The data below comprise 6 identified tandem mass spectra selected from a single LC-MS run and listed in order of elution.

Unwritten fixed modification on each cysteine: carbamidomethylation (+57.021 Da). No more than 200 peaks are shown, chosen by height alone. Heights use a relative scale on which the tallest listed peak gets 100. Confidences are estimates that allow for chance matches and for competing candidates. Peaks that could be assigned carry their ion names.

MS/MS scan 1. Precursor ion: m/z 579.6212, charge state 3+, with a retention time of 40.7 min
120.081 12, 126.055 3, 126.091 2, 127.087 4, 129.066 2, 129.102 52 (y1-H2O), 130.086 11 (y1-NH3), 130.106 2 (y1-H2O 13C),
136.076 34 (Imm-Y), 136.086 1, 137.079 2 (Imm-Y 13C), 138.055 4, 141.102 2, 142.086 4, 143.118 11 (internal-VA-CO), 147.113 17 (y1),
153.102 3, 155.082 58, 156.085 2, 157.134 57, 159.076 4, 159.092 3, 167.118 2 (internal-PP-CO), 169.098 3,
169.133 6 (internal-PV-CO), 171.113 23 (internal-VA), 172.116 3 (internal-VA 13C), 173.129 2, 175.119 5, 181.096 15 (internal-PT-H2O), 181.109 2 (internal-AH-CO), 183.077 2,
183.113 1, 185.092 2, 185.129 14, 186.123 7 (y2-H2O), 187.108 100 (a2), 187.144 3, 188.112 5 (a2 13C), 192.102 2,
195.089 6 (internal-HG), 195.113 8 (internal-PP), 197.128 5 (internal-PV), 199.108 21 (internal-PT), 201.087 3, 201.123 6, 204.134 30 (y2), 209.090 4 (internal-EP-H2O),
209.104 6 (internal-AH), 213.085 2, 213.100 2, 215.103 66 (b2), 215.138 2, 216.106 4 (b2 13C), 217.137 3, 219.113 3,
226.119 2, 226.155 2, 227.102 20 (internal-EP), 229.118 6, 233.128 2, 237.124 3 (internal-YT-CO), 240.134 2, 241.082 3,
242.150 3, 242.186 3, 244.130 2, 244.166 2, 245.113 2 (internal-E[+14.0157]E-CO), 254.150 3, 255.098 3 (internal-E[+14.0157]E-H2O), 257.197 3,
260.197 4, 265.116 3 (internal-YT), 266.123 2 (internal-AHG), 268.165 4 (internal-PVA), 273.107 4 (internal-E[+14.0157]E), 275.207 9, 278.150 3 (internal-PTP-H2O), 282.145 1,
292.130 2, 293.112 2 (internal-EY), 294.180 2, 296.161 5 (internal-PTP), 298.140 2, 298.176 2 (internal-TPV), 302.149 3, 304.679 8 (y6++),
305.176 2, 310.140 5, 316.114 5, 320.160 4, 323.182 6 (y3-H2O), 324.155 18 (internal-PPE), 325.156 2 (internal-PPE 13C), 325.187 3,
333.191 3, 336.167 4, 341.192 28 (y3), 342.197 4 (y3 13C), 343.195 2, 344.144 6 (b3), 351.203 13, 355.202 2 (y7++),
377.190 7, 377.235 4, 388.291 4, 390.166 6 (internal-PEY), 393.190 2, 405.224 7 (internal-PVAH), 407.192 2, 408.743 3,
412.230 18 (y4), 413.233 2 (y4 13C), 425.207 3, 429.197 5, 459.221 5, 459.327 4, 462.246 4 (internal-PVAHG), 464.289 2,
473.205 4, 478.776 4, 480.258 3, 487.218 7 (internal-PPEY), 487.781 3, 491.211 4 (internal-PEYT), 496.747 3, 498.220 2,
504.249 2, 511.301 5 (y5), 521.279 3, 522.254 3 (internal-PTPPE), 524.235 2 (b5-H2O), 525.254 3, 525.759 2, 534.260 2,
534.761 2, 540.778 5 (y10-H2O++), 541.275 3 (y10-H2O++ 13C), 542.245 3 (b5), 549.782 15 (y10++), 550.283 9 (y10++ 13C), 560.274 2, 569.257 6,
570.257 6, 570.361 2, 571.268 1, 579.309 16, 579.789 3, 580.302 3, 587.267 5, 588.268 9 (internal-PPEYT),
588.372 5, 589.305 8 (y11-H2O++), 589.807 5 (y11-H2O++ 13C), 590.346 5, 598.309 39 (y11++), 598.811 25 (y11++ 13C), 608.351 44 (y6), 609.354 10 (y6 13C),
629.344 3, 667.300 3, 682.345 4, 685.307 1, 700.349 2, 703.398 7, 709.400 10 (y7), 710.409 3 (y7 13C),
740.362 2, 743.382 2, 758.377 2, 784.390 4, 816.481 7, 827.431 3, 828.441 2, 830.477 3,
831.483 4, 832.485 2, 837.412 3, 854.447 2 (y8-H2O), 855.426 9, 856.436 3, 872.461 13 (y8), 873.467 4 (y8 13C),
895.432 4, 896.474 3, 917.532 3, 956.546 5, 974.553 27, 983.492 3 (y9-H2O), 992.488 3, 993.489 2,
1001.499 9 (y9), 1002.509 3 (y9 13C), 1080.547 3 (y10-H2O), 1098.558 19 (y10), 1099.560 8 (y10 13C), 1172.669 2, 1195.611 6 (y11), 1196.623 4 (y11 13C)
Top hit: AE[+14.0157]EPTPPEYTPVAHGK (0.85)
Protein's organism: Treponema denticola

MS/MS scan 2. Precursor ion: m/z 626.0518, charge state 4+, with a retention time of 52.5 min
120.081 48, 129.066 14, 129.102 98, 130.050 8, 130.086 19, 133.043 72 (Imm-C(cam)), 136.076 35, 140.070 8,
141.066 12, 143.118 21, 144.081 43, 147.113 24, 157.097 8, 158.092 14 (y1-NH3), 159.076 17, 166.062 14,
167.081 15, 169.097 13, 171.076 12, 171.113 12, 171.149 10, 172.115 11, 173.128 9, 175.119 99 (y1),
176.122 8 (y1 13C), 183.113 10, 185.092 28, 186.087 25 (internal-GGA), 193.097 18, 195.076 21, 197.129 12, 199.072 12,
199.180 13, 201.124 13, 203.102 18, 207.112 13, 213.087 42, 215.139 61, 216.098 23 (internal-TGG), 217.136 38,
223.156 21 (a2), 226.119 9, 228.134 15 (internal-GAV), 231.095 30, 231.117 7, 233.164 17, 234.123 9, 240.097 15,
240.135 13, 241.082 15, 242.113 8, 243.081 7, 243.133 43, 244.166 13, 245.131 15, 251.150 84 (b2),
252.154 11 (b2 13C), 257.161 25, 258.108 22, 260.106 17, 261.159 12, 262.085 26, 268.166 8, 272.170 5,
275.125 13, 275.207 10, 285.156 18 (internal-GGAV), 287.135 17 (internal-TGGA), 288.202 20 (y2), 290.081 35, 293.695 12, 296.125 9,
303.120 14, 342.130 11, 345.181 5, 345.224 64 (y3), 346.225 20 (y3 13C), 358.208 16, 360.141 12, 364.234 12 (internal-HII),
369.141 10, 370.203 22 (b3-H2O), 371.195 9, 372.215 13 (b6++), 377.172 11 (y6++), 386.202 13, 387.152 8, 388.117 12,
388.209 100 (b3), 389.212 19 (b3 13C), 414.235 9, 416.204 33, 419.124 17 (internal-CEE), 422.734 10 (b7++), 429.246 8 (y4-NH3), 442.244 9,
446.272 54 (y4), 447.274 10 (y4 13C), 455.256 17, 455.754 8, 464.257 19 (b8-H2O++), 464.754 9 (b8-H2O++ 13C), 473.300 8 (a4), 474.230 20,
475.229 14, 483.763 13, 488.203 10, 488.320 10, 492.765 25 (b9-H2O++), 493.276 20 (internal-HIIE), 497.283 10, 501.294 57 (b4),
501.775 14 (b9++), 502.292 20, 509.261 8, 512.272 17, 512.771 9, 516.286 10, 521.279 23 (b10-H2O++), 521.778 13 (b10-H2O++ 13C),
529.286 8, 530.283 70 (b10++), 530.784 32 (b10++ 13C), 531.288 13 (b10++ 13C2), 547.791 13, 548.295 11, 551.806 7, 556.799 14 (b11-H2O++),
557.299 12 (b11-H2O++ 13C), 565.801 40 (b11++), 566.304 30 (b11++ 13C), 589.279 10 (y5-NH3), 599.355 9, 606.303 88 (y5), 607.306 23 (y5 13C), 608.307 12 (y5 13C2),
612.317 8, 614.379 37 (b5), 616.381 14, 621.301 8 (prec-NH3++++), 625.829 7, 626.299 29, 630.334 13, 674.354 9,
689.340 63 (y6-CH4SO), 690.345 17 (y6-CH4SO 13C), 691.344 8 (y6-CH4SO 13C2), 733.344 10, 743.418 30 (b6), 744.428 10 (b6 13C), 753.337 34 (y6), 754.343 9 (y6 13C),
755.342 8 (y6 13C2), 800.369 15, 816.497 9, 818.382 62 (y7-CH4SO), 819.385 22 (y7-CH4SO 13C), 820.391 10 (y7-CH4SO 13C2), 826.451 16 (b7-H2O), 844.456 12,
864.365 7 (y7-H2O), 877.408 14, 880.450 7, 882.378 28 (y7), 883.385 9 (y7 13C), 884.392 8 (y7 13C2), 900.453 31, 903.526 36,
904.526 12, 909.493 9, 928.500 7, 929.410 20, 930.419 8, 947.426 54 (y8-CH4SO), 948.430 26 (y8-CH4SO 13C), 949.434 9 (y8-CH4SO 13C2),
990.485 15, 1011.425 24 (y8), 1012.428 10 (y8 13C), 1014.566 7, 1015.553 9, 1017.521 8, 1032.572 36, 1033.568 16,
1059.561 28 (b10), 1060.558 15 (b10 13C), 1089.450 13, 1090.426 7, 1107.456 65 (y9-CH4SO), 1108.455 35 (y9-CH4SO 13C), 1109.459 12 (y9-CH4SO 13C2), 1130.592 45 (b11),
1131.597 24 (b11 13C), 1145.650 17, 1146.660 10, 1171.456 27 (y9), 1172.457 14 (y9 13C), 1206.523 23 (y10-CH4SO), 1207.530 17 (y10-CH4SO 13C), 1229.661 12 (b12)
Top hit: IHHIIETTGGAVVCEEM[+15.9949]CTGIR via the M+2 peak (0.99)
Protein's organism: Treponema denticola

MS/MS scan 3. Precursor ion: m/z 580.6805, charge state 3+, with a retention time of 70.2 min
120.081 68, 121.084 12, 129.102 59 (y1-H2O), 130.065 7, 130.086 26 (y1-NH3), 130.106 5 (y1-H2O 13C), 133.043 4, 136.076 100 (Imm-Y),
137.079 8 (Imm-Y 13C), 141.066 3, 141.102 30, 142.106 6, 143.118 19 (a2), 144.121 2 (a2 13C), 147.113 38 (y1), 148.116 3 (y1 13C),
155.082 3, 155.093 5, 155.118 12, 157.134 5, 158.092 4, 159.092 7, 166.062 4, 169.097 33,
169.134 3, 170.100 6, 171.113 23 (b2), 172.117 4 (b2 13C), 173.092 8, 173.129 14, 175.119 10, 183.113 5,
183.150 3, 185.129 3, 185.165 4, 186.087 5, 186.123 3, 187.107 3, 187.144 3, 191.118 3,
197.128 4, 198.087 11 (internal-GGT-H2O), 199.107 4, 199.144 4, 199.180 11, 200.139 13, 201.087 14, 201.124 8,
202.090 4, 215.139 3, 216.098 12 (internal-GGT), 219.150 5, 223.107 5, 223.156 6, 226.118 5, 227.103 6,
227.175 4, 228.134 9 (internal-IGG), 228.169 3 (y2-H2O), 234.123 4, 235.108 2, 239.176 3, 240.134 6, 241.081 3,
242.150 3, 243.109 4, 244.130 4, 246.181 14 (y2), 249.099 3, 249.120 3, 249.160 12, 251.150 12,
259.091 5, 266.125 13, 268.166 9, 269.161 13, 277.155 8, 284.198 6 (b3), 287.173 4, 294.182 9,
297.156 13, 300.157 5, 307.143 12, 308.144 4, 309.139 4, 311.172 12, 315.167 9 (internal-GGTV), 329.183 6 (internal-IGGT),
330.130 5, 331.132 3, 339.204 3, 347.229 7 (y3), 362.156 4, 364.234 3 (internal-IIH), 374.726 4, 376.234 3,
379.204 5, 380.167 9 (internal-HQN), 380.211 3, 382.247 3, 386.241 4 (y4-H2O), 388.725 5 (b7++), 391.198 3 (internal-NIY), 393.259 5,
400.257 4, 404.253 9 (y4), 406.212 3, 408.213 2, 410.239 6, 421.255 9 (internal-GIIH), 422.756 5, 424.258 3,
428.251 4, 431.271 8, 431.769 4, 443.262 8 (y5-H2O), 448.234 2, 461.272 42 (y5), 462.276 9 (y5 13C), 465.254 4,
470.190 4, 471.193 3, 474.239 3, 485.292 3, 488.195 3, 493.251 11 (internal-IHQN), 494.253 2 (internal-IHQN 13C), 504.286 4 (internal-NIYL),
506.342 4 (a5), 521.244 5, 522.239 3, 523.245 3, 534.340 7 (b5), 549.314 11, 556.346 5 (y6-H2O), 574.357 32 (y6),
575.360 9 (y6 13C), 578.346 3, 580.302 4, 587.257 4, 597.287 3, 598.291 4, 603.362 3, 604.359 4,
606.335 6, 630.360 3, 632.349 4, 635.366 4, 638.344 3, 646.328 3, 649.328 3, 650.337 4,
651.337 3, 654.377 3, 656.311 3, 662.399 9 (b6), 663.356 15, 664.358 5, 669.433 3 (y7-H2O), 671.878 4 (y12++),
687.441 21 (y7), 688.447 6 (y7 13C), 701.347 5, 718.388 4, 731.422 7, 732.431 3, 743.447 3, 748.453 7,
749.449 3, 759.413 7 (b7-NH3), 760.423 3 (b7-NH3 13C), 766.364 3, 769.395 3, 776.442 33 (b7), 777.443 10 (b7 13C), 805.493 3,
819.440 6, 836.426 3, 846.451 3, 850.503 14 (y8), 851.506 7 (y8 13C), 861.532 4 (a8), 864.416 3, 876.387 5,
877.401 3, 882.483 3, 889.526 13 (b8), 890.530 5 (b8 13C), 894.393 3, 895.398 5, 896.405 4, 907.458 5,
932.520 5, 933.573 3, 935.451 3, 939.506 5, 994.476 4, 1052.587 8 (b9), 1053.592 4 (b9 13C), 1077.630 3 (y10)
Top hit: IGIIHQNIYLIGGTVK via the M+1 peak (0.99)
Protein's organism: Treponema denticola

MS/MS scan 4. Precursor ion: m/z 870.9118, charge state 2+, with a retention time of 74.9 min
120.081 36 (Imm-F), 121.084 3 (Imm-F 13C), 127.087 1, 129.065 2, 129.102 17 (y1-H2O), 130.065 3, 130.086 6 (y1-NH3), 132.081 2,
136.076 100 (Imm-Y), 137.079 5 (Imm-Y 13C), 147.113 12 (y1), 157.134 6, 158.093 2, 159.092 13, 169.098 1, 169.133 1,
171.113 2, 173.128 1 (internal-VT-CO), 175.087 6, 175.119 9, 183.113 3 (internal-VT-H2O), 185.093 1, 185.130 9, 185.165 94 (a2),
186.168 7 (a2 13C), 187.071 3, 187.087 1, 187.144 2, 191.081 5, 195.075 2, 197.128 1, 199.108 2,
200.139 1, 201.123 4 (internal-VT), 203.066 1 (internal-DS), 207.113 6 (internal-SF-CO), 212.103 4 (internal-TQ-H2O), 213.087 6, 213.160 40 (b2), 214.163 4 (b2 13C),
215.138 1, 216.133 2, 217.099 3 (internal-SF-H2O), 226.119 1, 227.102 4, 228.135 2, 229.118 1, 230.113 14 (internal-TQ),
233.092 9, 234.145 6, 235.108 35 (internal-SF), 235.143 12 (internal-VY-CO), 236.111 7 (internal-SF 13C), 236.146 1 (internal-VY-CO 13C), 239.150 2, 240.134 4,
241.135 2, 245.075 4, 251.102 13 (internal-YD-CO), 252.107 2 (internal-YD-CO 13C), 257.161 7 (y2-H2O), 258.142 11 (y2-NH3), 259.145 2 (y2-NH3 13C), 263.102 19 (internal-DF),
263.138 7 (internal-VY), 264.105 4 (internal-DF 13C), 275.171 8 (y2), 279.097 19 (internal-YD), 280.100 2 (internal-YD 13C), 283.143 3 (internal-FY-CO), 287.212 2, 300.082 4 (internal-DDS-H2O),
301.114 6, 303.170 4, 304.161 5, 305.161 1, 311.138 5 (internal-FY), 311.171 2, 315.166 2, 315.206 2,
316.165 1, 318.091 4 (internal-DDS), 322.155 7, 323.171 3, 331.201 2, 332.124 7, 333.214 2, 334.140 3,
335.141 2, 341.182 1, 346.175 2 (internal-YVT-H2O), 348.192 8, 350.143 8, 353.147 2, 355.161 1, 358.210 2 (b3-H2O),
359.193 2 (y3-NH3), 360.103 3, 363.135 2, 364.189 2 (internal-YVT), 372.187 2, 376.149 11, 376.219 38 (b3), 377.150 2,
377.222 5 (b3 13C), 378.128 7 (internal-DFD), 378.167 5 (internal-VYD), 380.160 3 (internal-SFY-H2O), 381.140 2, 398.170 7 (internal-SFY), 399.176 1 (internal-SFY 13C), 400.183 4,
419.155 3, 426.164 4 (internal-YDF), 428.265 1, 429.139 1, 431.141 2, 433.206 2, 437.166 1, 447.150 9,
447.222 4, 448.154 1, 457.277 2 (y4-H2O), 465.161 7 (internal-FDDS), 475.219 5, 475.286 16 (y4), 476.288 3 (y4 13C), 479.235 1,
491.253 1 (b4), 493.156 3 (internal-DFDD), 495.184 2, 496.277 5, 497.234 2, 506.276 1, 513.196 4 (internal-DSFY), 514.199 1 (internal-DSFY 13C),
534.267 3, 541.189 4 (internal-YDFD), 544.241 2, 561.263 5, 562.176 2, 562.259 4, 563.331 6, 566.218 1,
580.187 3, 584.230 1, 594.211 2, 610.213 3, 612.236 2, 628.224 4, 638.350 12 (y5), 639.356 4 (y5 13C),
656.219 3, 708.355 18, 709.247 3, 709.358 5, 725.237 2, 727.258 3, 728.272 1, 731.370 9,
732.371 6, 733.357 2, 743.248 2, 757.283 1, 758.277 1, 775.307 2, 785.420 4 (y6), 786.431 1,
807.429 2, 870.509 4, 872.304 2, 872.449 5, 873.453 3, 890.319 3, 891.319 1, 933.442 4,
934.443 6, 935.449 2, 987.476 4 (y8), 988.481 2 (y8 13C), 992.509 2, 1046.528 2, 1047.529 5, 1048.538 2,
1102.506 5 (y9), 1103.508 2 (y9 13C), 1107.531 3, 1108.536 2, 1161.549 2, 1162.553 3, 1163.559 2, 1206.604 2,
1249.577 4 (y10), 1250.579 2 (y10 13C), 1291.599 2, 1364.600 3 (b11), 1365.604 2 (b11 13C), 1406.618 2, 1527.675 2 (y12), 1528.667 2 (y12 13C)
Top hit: IVYDFDDSFYVTQK via the M+1 peak (0.99)
Protein's organism: Treponema denticola

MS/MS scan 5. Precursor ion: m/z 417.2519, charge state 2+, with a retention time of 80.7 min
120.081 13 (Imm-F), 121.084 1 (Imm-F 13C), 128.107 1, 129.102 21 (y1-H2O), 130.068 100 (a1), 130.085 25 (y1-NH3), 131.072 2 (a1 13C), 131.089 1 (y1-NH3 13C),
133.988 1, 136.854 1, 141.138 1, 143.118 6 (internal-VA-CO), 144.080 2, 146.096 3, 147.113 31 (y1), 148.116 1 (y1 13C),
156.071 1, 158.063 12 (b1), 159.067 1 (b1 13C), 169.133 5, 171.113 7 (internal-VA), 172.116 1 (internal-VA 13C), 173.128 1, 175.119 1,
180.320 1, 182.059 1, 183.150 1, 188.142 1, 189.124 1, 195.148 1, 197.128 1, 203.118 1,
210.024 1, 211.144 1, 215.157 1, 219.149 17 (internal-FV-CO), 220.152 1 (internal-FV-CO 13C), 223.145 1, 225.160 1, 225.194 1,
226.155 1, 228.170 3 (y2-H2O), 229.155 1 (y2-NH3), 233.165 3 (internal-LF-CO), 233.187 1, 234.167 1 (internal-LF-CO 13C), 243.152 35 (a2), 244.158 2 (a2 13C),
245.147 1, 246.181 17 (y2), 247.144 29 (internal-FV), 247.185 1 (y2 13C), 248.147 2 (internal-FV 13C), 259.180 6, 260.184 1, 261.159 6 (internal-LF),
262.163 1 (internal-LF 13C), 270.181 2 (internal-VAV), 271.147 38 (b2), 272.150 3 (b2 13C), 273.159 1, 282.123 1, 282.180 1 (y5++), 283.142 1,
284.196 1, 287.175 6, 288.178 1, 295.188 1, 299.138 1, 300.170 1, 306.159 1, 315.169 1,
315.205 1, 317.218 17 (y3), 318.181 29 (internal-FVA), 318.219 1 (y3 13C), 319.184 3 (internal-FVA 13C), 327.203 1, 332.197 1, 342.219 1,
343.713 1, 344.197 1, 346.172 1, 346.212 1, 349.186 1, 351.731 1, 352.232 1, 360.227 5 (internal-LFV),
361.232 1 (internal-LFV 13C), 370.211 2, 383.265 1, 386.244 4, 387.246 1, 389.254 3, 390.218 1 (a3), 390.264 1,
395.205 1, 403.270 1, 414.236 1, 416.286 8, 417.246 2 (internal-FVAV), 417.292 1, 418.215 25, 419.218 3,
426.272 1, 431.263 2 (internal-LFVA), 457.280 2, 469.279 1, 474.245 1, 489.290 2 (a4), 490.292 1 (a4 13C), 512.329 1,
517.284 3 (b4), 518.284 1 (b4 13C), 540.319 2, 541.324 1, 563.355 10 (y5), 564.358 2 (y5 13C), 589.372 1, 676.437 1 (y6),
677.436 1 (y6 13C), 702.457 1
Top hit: [+26.0157]-MLFVAVK (0.90)
Protein's organism: Treponema denticola

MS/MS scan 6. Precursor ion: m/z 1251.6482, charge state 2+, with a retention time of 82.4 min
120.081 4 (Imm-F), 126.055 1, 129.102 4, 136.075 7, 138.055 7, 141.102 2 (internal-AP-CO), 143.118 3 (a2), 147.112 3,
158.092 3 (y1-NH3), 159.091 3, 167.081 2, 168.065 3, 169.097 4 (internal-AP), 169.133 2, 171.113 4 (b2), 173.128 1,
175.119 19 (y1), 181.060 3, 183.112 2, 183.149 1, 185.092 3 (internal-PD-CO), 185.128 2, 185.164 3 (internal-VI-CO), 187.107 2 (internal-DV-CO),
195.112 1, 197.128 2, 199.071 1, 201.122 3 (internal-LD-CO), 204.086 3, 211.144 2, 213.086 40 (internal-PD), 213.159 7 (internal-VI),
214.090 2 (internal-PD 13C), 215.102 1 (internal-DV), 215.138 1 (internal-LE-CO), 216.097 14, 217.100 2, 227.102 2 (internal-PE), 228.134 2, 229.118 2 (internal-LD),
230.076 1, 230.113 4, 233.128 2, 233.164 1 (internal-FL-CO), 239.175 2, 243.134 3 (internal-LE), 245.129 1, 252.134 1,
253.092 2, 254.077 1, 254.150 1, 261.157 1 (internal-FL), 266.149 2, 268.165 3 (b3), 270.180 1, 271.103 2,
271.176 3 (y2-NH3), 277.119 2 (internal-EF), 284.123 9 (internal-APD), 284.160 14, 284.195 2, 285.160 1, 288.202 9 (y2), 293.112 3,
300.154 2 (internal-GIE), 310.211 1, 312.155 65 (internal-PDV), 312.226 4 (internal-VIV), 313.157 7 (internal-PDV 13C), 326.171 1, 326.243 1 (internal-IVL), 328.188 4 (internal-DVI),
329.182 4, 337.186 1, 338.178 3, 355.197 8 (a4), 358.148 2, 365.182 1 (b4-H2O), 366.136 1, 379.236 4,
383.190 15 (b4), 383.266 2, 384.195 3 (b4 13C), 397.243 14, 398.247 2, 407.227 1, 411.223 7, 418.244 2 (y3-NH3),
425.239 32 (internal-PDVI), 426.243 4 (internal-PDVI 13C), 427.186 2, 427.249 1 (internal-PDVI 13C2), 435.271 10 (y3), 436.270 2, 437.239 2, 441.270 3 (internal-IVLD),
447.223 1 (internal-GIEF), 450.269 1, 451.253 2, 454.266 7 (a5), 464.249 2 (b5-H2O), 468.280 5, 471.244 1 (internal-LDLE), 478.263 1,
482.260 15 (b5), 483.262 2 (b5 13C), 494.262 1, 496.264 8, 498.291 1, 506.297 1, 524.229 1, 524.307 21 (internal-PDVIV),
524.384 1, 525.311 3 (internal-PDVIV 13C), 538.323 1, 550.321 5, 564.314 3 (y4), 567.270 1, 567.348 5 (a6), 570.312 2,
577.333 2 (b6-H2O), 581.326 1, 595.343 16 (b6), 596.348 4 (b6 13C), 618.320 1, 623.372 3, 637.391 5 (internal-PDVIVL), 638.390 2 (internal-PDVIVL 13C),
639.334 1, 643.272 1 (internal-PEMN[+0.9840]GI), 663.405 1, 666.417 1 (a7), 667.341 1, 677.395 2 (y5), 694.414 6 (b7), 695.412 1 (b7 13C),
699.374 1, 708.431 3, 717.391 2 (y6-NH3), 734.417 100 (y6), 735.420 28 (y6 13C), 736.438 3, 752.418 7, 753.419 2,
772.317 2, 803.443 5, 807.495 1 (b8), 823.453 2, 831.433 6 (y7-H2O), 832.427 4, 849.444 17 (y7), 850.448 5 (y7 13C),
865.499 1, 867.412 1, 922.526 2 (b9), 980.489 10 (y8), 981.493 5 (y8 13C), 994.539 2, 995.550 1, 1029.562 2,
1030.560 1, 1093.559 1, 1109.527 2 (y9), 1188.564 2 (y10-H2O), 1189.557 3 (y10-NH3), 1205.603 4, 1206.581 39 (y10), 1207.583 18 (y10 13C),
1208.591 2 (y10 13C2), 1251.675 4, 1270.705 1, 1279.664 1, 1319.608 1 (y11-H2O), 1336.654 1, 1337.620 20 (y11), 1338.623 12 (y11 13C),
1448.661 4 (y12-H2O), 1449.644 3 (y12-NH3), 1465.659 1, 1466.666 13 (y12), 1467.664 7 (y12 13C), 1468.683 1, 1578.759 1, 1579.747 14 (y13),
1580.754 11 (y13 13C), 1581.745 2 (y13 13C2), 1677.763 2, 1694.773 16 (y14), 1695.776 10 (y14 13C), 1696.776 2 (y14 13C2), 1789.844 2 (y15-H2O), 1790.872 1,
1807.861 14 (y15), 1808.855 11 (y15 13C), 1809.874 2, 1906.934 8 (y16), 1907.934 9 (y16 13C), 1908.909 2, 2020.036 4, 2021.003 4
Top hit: VAPDVIVLDLEMPEMN[+0.9840]GIEFLR via the M+1 peak (0.90)
Protein's organism: Treponema denticola

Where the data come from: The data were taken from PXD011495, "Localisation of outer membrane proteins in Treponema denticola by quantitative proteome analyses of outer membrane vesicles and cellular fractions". Biological source: Treponema denticola ATCC 35405. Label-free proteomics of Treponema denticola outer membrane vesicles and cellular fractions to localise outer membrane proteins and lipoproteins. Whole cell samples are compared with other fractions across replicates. Experimental condition: strain: ATCC 35405. The proteins were cleaved with trypsin. Acquired on Q Exactive.